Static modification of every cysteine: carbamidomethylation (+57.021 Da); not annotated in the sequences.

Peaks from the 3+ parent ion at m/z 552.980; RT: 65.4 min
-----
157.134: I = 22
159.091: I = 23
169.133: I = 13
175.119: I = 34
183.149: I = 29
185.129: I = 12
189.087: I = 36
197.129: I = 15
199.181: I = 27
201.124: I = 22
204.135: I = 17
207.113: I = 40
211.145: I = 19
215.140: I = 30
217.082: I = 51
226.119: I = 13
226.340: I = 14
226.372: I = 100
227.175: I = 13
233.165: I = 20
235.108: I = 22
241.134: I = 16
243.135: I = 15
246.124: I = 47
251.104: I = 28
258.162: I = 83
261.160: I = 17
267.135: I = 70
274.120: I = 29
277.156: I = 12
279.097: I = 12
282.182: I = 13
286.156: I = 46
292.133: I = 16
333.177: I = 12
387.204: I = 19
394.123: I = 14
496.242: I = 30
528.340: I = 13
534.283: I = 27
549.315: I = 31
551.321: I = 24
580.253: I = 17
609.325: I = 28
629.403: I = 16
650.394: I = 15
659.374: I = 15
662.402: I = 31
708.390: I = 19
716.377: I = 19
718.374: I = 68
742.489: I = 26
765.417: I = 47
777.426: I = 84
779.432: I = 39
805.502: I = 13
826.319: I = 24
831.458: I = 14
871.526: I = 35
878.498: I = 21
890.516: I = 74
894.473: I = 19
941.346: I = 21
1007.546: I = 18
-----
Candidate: DKPPLVELGVLYEGK
Reliability: almost certain, 99%
Molecular formula: C77H125N17O23
Theoretical neutral mass: 1655.9134 Da
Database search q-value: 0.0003
From protein: DENN domain-containing protein 4B (DENND4B, O75064)
Measured neutral mass: 1655.918 Da
Residues whose order the peaks leave open: D1-L5, G14-K15
Ion assignments:
204.135 → y2
226.119 → b2-H2O
333.177 → y3
496.242 → y4
551.321 → b5
609.325 → y5
650.394 → b6
708.390 → y6
765.417 → y7
779.432 → b7
878.498 → y8
1007.546 → y9

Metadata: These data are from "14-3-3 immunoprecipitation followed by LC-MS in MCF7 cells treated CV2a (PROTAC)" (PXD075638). The sample was taken from Homo sapiens. Sample conditions: strain: MCF7; material: cells; extract: pan-14-3-3 immunoprecipitation. Digestion enzyme: trypsin. Instrument used: Orbitrap Exploris 480. Fragmentation used: HCD.